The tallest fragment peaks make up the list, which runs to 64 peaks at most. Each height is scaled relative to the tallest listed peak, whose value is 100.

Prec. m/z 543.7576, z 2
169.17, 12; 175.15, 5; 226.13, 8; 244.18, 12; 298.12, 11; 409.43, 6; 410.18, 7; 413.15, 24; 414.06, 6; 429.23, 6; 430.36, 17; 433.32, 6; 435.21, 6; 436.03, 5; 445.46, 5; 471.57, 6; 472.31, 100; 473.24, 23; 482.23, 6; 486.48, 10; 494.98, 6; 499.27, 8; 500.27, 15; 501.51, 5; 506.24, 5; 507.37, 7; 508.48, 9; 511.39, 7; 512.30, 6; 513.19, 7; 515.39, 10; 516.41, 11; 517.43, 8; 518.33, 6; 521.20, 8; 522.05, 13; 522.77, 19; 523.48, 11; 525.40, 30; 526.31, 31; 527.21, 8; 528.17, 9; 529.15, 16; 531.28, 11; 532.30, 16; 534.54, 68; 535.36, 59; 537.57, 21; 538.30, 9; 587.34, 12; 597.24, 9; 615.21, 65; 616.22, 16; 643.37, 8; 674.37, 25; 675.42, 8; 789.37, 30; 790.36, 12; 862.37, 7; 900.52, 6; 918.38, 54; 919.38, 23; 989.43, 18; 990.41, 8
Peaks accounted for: y1 +R = 175.15, y4 +PLS = 472.31, y5 +D = 587.34, y6 +S = 674.37, y7 +D = 789.37, y8 +E = 918.38, y9 +A = 989.43, b2 +PA = 169.17, b3 +E = 298.12, b4 +D = 413.15, b5 +S = 500.27, b6 +D = 615.21, y2-18 = 244.18, y8-18 = 900.52, b5-18 = 482.23, b6-18 = 597.24, parent-18^2+ = 534.54, b4 isotope = 414.06, y4 isotope = 473.24, b6 isotope = 616.22, y6 isotope = 675.42, y7 isotope = 790.36, y8 isotope = 919.38, y9 isotope = 990.41
Sequences that fit:
- PAEDSDPLSR - 99%
Modifications: none
Elemental formula: C44H71N13O19
Calculated mass: 1085.4989 Da
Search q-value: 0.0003
Neutral mass: 1085.501 Da
Cleavage: one end was not made by the enzyme
Order not fixed by the main ion series: P7-S9

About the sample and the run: How were the spectra acquired? On Orbitrap Fusion ETD, using CID. Low-resolution MS/MS; allow 0.5 m/z on fragment masses. No biological sample was used; the peptides were synthesised.